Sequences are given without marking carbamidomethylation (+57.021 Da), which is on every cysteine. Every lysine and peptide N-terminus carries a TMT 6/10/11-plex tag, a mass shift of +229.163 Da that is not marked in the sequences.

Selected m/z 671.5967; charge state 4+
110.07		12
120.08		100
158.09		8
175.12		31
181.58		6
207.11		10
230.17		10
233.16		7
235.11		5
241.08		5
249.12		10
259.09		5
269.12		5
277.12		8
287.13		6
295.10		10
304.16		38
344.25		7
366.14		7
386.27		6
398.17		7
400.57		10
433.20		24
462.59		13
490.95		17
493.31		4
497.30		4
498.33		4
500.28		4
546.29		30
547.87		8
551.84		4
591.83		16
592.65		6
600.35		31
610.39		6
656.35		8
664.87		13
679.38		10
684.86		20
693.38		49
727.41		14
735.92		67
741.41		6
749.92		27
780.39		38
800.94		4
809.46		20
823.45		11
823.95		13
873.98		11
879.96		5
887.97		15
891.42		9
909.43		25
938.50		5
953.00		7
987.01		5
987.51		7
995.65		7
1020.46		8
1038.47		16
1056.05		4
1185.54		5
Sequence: RQLPFRGDEGIFEESFIEER
Est. probability: 99%
Modified residues: only the fixed ones; Elemental formula: C117[13C]4H184N31[15N]O37; Monoisotopic mass: 2682.3605 Da; Precursor error: -1.0 ppm; Bond coverage: 12 of 19; Taxon: Mus musculus; Residues whose order the peaks leave open: Q2-D8, S15-F16
Annotation:
175.12 → y1
304.16 → y2
433.20 → y3
546.29 → y4
780.39 → y6
909.43 → y7
1038.47 → y8
1185.54 → y9
386.27 → b1
600.35 → b8++
400.57 → b8+++
664.87 → b9++
693.38 → b10++
462.59 → b10+++
749.92 → b11++
500.28 → b11+++
823.45 → b12++
887.97 → b13++
158.09 → y1-NH3
287.13 → y2-NH3
891.42 → y7-H2O
1020.46 → y8-H2O
497.30 → b2-NH3
610.39 → b3-NH3
591.83 → b8-NH3++
656.35 → b9-NH3++
684.86 → b10-NH3++
741.41 → b11-NH3++
987.01 → b15-H2O++
987.51 → b15-NH3++
207.11 → int(SF-CO)
235.11 → int(SF)
241.08 → int(EE-H2O)
249.12 → int(FE-CO)
259.09 → int(EE)
277.12 → int(FE)
120.08 → Imm-F
230.17 → cleaved tag
823.95 → b12++ M+1

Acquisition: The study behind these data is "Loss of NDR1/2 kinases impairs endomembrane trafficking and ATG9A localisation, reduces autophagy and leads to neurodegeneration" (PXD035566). The sample comes from Mus musculus. Experimental condition: strain: C57BL/6J background; material: hippocampus; time: postnatal day 20; extract: total proteome (phospho-enrichment flow-through), high-pH reversed-phase fraction; tmt mix: 5 control and 5 Ndr1/2 double knockout hippocampi; fraction: high-pH fraction 4. Cleaved with trypsin. Which instrument and fragmentation? Orbitrap Eclipse and HCD.